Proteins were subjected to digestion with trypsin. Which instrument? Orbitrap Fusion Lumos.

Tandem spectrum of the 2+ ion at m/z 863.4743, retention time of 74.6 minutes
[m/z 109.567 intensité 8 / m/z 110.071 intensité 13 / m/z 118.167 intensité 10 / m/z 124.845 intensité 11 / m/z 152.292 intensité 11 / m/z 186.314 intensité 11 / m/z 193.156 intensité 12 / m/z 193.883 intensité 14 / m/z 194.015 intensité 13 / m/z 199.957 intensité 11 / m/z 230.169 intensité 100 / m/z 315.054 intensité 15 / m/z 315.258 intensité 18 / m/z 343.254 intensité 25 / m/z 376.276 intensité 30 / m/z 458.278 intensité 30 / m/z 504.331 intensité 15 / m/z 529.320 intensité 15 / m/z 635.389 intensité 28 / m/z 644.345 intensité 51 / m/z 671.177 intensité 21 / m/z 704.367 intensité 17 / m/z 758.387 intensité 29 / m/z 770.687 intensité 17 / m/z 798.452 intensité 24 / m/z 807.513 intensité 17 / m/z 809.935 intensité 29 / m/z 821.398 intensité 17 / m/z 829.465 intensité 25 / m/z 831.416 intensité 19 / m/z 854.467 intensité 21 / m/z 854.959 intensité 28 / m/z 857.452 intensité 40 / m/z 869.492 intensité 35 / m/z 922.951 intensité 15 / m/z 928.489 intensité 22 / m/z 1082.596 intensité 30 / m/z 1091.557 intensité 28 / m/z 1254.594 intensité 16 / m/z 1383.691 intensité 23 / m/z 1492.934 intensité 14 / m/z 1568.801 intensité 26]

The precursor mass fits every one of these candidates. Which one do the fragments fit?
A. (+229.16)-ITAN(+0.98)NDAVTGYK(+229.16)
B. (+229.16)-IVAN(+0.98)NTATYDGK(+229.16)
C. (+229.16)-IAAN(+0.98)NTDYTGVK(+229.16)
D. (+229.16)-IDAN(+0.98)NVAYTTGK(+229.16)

D
Matched b and y ions stand at 3 for A, 3 for B, 3 for C and 14 for D.

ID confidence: 0.99
Peak annotations:
230.169,cleaved tag
315.258,a1
343.254,b1
376.276,y1
458.278,b2
529.320,b3
635.389,y4
644.345,b4
758.387,b5
798.452,y5
829.465,a6
854.467,precursor-H2O 2+
854.959,precursor-NH3 2+
857.452,b6
869.492,y6
928.489,b7
1082.596,y8
1091.557,b8
1383.691,y11